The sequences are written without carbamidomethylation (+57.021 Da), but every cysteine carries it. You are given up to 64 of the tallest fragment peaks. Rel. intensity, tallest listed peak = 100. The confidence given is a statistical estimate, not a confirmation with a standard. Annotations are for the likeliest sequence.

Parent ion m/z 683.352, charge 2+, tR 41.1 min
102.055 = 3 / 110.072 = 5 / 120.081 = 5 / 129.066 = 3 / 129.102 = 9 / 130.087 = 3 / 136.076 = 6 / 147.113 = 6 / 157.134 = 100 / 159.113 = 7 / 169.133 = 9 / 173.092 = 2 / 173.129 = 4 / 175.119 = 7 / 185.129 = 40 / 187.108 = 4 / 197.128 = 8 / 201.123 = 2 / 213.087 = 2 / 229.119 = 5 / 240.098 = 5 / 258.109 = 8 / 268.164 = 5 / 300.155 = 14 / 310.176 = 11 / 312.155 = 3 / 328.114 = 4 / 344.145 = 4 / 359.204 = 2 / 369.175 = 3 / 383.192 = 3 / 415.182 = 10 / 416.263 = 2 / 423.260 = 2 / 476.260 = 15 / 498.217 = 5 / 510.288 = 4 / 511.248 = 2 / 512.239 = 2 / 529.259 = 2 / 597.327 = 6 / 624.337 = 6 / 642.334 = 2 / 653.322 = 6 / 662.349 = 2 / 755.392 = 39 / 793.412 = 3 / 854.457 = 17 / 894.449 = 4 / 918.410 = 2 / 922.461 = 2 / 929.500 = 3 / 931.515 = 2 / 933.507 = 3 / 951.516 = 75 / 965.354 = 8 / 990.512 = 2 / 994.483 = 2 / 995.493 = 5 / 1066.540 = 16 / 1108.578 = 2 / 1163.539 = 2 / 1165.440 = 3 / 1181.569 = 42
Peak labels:
- y1-H2O, 129.102
- y1-NH3, 130.087
- immonium Y, 136.076
- y1, 147.113
- a2, 157.134
- internal PV-CO, 169.133
- internal SI-CO, 173.129
- b2, 185.129
- internal PV, 197.128
- internal SI, 201.123
- internal DP, 213.087
- internal ID, 229.119
- internal PVA, 268.164
- b3, 300.155
- y2, 310.176
- internal DPV, 312.155
- internal DDP, 328.114
- internal IDD, 344.145
- internal DPVA, 383.192
- b4, 415.182
- y3, 423.260
- y9²⁺, 476.260
- y4, 510.288
- b5, 512.239
- internal PVASSS, 529.259
- y5, 597.327
- y7, 755.392
- y8, 854.457
- y9-H2O, 933.507
- y9, 951.516
- y10, 1066.540
- y11, 1181.569
Interpretation: AIDDPVASSSIYK - firm
Mods: none | Molecular formula: C60H96N14O22 | Calculated mass: 1364.6824 Da | Species: Sordaria macrospora | Stretches of unproven order: A1-I2, A7-S8

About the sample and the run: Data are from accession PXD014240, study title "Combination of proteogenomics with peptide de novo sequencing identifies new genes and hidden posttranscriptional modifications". Organism of origin: Sordaria macrospora. Recorded for this sample: strain: R19027 (wild type); genotype: wild type; genome: PRJNA391581; material: mycelium; time: 7 days; medium: BMM liquid medium; method: trypsin digestion, pH 8. Proteolysis: trypsin.